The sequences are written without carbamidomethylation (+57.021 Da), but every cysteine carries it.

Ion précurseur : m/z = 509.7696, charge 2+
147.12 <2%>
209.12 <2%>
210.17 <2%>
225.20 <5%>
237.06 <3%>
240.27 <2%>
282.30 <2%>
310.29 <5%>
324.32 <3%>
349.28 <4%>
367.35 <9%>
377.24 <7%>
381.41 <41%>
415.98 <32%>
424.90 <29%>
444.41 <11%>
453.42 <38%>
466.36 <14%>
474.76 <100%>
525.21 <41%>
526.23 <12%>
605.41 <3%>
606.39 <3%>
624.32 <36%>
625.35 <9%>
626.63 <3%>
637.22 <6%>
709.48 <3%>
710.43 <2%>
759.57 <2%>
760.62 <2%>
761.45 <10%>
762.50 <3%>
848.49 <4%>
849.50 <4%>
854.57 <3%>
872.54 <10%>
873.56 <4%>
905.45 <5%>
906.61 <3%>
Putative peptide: LGSHVGTGYK [firm]
Modified residues: none
Formula: C45H71N13O14
Bonds covered: 8 of 9
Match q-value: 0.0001
Observed mass: 1017.525 Da
Residues whose order the peaks leave open: G6-T7
Peak labels: y1 at 147.12, b3-H2O at 240.27, y2 at 310.29, y3-H2O at 349.28, y3 at 367.35, b4-H2O at 377.24, y7++ at 381.41, y8-H2O++ at 415.98, y8++ at 424.90, y9-H2O++ at 444.41, y9++ at 453.42, a5 at 466.36, y5 at 525.21, y5 isotope at 526.23, y6-H2O at 606.39, y6 at 624.32, y6 isotope at 625.35, b8 at 709.48, y7 at 761.45, y7 isotope at 762.50, y8 at 848.49, b9-H2O at 854.57, b9 at 872.54, b9 isotope at 873.56, y9 at 905.45, y9 isotope at 906.61

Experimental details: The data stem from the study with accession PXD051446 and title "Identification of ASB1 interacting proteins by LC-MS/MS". Sample: Mus musculus. Experimental condition: material: testis; treatment: anti-ASB1 immunoprecipitation; extract: immunoprecipitate, in-gel tryptic digest. Cleaved with trypsin. Instrument | LTQ Orbitrap Velos. Expect fragment mass errors of up to 0.5 m/z.